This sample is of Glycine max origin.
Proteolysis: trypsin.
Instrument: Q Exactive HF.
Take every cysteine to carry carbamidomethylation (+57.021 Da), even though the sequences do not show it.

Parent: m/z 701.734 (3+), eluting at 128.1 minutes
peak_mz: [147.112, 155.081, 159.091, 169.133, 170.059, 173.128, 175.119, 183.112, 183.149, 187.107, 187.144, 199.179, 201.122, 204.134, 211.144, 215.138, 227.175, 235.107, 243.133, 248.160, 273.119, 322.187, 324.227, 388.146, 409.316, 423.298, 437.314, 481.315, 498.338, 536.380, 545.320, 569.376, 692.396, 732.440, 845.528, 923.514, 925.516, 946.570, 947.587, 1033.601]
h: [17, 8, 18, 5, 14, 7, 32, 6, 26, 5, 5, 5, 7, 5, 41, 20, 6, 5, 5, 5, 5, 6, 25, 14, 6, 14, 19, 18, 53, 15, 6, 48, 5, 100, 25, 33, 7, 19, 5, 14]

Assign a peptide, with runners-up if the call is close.
1. IPIIVTGNDFSTLYAPLIR - 0.99

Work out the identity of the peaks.
173.128 -> int VT-CO, 175.119 -> y1, 183.112 -> int VT-H2O, 183.149 -> a2, 187.144 -> int TL-CO, 199.179 -> int II-CO, 201.122 -> int VT, 211.144 -> b2, 215.138 -> int TL, 227.175 -> int II, 235.107 -> int FS, 273.119 -> int TGN, 324.227 -> b3, 388.146 -> int TGND, 409.316 -> a4, 423.298 -> int PIIV, 437.314 -> b4, 481.315 -> y4-NH3, 498.338 -> y4, 536.380 -> b5, 569.376 -> y5, 732.440 -> y6, 845.528 -> y7, 923.514 -> b9, 946.570 -> y8, 1033.601 -> y9

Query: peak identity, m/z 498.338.
m/z 498.338 is y4: the last 4 residues (PLIR), charge 1+.

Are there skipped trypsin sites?
No site was missed.